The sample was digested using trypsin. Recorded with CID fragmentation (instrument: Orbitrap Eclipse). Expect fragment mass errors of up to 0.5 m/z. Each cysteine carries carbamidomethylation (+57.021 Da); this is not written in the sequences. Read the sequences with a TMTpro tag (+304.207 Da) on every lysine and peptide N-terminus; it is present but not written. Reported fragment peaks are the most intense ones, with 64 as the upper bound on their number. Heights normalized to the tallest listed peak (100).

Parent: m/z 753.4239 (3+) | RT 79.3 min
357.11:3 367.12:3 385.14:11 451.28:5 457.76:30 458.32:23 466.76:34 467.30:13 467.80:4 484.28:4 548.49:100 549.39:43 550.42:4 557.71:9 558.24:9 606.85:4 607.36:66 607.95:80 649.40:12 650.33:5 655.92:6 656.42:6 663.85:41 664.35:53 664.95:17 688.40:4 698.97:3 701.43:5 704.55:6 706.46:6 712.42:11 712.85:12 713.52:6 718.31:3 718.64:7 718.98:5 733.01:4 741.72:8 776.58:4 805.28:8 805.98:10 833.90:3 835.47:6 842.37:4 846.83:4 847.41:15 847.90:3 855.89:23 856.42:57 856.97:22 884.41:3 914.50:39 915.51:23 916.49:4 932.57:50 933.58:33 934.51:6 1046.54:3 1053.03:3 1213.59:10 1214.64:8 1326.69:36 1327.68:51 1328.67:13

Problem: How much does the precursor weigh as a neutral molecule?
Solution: The m/z less the proton mass (1.00728), all multiplied by 3, is 2257.250 Da.

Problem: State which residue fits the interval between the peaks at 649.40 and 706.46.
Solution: The spacing comes out at 57.06. That corresponds to glycine (G), residue mass 57.02.

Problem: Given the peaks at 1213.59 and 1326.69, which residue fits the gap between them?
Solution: A difference of 113.10 is observed; it matches leucine or isoleucine (L/I), residue mass 113.08.

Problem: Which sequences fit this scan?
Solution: YGPYVTEVLPEGTPK
Match confidence: 99%
Other candidates: none close

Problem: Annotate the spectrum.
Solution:
451.28 → y1
466.76 → y6^2
548.49 → y2
549.39 → y2 isotope
558.24 → b7^2
607.36 → b8^2
649.40 → y3
650.33 → y3 isotope
664.35 → b9^2
706.46 → y4
712.85 → b10^2
835.47 → y5
847.41 → b13-H2O^2 or b13-NH3^2
856.42 → b13^2
884.41 → b5
932.57 → y6
933.58 → y6 isotope
1213.59 → b8
1214.64 → b8 isotope
1326.69 → b9

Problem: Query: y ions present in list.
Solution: y1, y2, y3, y4, y5 and y6.

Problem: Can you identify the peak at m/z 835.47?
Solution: Identity of m/z 835.47: y5 - the last 5 residues (EGTPK), charge 1+.